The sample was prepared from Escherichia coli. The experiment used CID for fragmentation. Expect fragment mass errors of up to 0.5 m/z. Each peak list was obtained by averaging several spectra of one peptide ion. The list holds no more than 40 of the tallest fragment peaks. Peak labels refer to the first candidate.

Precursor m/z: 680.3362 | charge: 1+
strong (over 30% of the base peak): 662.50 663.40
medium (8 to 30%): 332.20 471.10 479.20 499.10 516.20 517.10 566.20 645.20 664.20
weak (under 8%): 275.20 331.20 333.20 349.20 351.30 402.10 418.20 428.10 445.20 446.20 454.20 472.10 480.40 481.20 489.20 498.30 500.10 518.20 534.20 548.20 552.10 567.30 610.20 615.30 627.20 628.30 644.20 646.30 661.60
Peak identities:
332.20  y4
479.20  y5 +F
566.20  y6 +S
516.20  b6-H2O
662.50  precursor-H2O
480.40  y5 13C
567.30  y6 13C
Putative peptide: NSFGGAK
Reliability: near certain
Mods: none; Elemental formula: C29H45N9O10; Explained intensity: 27%; Bond coverage: 3 of 6; Source protein: Phosphate acetyltransferase (pta, P0A9M8); Protein's organism: Escherichia coli